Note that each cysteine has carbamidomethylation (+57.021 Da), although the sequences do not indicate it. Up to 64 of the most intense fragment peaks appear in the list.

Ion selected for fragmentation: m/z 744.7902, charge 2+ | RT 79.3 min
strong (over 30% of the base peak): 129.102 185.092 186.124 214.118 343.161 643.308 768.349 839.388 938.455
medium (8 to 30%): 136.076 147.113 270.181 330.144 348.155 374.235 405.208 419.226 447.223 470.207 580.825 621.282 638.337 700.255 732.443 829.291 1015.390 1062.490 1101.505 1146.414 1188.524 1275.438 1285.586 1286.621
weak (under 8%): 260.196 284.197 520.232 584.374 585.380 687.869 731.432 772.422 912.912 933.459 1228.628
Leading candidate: NVEMWEDDCYK 99%
Mods: only the fixed ones | Calculated mass: 1487.5697 Da | Precursor error: -2.6 ppm | Backbone bonds with an ion: 7 of 10 | From protein: Nematode polyprotein allergen related, post-translationnally cleaved, the diverse 14.5 kDa cleavage products bind lipids and retinol (164.6 kD) (Npa-1) (npa-1, G5EF32) | Observed mass: 1487.566 Da
Fragment ions: y1-H2O = 129.102; Imm-Y = 136.076; y1 = 147.113; a2 = 186.124; b2 = 214.118; b3 = 343.161; y3 = 470.207; y5 = 700.255; y6 = 829.291; y7 = 1015.390; y8 = 1146.414

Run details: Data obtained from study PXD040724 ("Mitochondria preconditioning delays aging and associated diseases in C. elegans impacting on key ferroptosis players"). organism=Caenorhabditis elegans. Conditions of this sample: material: whole worms; extract: tryptic digest of worm lysate. Digested with trypsin. MS used: Q Exactive.